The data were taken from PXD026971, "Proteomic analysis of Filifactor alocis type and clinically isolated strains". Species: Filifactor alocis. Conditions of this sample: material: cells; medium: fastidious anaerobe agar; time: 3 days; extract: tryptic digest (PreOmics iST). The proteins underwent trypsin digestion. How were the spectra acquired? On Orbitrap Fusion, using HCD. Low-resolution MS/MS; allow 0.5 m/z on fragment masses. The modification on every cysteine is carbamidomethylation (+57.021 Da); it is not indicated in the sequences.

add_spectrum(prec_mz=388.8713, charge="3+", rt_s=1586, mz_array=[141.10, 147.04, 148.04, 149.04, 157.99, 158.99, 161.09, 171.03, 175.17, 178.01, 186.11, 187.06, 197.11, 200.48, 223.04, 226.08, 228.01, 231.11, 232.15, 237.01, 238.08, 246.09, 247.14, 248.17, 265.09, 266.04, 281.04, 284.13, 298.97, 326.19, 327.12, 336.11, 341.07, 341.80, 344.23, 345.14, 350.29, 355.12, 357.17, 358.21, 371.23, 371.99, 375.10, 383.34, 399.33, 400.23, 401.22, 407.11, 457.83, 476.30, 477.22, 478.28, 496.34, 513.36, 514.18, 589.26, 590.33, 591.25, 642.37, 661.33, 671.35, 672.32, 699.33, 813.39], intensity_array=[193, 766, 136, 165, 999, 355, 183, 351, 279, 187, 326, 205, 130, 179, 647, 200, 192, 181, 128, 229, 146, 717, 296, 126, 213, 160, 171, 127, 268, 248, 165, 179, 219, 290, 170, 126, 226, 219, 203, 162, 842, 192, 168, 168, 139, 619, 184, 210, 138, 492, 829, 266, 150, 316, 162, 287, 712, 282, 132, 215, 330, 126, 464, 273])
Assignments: y1+ +R (175.17), y3+ +PK (400.23), y4+ +L (513.36), y5+ +E (642.37), y6+ +G (699.33), y6++ (350.29), y7+ +N (813.39), y7++ (407.11), y8++ +T (457.83), b7++ (383.34), a2+ (223.04), y3+ 13C (401.22)
Sequence: YSTNGELPKR
Match probability: 0.99
Molecular formula: C50H81N15O17
Backbone bonds with an ion: 7 of 9
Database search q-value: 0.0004
From protein: Copper amine oxidase-like N-terminal domain-containing protein (HMPREF0389_01643, D6GU53)
Residues: 133-142
Measured neutral mass: 1163.592 Da
Residues whose order the peaks leave open: Y1-S2, P8-K9